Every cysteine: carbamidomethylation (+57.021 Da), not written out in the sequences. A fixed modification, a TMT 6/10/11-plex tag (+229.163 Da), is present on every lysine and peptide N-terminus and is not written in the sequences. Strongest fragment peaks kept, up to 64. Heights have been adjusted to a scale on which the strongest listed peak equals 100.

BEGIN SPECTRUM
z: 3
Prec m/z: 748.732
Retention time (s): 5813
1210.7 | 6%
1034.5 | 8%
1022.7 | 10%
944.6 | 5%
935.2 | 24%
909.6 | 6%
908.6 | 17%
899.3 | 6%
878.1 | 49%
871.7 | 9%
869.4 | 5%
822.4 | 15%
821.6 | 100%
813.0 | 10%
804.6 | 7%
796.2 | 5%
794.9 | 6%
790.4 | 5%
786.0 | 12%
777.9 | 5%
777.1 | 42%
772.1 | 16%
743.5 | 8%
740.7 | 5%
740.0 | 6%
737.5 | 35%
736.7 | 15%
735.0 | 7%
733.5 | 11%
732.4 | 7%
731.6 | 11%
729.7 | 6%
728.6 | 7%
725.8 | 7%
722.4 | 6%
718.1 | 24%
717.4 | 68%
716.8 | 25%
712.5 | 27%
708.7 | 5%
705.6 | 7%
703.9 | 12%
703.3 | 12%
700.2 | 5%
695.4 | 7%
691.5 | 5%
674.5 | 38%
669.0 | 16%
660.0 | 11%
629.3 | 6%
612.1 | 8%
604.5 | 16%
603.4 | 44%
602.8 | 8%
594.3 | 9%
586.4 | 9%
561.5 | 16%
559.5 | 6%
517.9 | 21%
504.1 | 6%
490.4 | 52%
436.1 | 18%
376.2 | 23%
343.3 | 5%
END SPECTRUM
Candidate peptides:
1) VYHNQYSTNSFALNK: 99%
Modifications: only the fixed ones
Elemental formula: C96[13C]8H156N24[15N]2O29
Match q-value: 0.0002
Protein match: Nucleosome-remodeling factor subunit BPTF (BPTF, Q12830)
Organism: Homo sapiens
Measured neutral mass: 2243.174 Da
Assignments: y5 (821.6), y2 (490.4), b13²⁺ (878.1), y3 (603.4), b11-H2O²⁺ (777.1), y4 (674.5), b10²⁺ (712.5), b14²⁺ (935.2), y1 (376.2), b6²⁺ (517.9), y6 (908.6), b9²⁺ (669.0), y3+i (604.5), b7²⁺ (561.5), y5+i (822.4), b10-H2O²⁺ (703.3), b11²⁺ (786.0), b9-H2O²⁺ (660.0), y7 (1022.7), y3-NH3 (586.4), b6 (1034.5), b8-H2O²⁺ (602.8), b8²⁺ (612.1), b4 (743.5), y5-NH3 (804.6), y9 (1210.7), y6+i (909.6), b3 (629.3)

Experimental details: The sample was obtained from Homo sapiens. The protein sample was treated with trypsin for digestion. The spectra come from Orbitrap Fusion, and fragmentation was by CID. MS2 resolution: low (0.5 m/z tolerance).